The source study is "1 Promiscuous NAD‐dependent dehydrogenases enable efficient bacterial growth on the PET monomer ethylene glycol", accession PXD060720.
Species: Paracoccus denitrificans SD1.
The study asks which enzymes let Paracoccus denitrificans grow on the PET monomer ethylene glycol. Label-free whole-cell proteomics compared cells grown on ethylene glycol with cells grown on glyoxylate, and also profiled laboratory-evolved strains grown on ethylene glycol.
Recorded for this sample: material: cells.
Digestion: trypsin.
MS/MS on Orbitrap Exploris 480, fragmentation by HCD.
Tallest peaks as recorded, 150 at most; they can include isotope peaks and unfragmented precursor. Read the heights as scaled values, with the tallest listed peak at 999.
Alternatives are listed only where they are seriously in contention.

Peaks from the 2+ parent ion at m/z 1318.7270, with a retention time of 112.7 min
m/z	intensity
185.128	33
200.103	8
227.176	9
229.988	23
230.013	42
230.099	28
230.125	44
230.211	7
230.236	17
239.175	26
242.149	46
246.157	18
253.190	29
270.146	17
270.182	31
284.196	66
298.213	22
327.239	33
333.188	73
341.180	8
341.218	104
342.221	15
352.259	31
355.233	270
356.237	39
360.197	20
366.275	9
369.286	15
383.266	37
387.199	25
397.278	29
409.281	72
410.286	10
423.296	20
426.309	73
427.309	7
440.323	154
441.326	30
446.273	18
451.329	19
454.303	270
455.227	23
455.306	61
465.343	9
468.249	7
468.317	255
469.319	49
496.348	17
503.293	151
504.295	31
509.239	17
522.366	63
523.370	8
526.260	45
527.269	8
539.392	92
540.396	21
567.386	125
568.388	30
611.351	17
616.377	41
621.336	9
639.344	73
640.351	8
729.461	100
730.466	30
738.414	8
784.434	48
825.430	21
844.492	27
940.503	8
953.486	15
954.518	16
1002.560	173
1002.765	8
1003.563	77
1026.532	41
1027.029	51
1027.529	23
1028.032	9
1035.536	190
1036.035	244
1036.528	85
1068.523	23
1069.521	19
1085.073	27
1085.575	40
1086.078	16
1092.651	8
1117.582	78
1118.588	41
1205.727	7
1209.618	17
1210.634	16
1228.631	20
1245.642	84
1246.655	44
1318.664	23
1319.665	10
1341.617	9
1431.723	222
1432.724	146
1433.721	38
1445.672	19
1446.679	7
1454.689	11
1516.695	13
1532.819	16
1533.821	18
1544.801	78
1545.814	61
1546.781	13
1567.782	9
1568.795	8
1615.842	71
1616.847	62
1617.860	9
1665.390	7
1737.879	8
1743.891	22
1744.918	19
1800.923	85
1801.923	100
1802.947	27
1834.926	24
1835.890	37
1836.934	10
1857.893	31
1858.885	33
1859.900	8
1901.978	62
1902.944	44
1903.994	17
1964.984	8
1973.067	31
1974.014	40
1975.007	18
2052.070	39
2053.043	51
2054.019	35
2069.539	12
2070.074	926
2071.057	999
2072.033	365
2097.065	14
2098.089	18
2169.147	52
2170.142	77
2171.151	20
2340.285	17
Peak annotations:
246.157 y2
333.188 y3
446.273 y4
503.293 y5
616.377 y6
729.461 y7
844.492 y8
1002.560 y10
1117.582 y11
1245.642 y12
1431.723 y13
1544.801 y14
1615.842 y15
1743.891 y16
1800.923 y17
1901.978 y18
2070.074 y20
1035.536 y20²⁺
2169.147 y21
1085.073 y21²⁺
185.128 b2
298.213 b3
355.233 b4
468.317 b5
567.386 b6
1092.651 b12
1205.727 b13
1228.631 y12-NH3
2052.070 y20-H2O
2053.043 y20-NH3
1026.532 y20-H2O²⁺
327.239 a4
440.323 a5
539.392 a6
200.103 QA internal
227.176 LI internal
270.146 PAT internal
270.182 GLV internal
284.196 LIG internal
383.266 IGLV internal
397.278 LIGL internal
455.227 PATGQ internal
526.260 PATGQA internal
356.237 b4+i
441.326 a5+i
469.319 b5+i
504.295 y5+i
527.269 PATGQA internal+i
540.396 a6+i
568.388 b6+i
730.466 y7+i
1003.563 y10+i
1027.029 y20-H2O²⁺+i
1027.529 y20-H2O²⁺+2i
1028.032 y20-H2O²⁺+3i
1036.035 y20²⁺+i
1036.528 y20²⁺+2i
1085.575 y21²⁺+i
1086.078 y21²⁺+2i
1118.588 y11+i
1246.655 y12+i
1432.724 y13+i
1433.721 y13+2i
1545.814 y14+i
1616.847 y15+i
1617.860 y15+2i
1801.923 y17+i
2170.142 y21+i
2171.151 y21+2i
Suggested sequence: ALIGLVPATGQAIWQDGTDLIGLSAR, 99%
Modifications: none; Elemental formula: C118H194N32O36; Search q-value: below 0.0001; From protein: Oligopeptide/dipeptide ABC transporter, ATPase subunit (Pden_1324, A1B1N5); Location: 64-89; Order not fixed by the main ion series: A1-L2, P7-A8, G17-T18, A25-R26